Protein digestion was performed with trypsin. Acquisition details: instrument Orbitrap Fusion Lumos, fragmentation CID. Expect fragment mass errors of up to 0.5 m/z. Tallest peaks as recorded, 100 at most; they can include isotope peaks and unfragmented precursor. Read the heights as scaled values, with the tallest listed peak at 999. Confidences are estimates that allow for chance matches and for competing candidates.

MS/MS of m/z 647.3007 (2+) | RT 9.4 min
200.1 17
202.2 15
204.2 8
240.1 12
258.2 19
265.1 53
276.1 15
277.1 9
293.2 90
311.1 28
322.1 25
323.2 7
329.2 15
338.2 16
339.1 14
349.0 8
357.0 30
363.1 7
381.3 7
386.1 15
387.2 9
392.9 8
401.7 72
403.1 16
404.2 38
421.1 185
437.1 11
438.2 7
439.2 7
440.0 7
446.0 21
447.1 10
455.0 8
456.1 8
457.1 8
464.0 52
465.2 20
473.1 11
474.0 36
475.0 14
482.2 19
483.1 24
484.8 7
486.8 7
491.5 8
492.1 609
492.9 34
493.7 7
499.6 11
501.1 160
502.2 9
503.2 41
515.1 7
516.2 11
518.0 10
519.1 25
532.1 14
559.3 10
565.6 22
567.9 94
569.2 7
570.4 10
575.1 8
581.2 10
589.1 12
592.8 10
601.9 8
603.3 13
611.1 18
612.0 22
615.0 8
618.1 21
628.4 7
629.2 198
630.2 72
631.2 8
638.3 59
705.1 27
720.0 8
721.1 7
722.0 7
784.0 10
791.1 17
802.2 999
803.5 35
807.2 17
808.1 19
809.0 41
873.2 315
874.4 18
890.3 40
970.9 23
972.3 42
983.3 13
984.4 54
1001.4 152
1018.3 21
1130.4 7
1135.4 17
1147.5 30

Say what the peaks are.
503.2 -> y4+; 618.1 -> y5+; 705.1 -> y6+; 802.2 -> y7+; 401.7 -> y7++; 873.2 -> y8+; 501.1 -> y9++; 293.2 -> b2+; 421.1 -> b3+; 492.1 -> b4+; 890.3 -> b8+; 1018.3 -> b9+; 1147.5 -> b10+; 984.4 -> y9-NH3+; 474.0 -> b4-H2O+; 265.1 -> a2+; 464.0 -> a4+; 1001.4 -> y9+ or b9-NH3+; 638.3 -> precursor-H2O++; 475.0 -> b4-H2O+ isotope; 492.9 -> b4+ isotope

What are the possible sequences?
* YEQAPSDVQEK: 0.99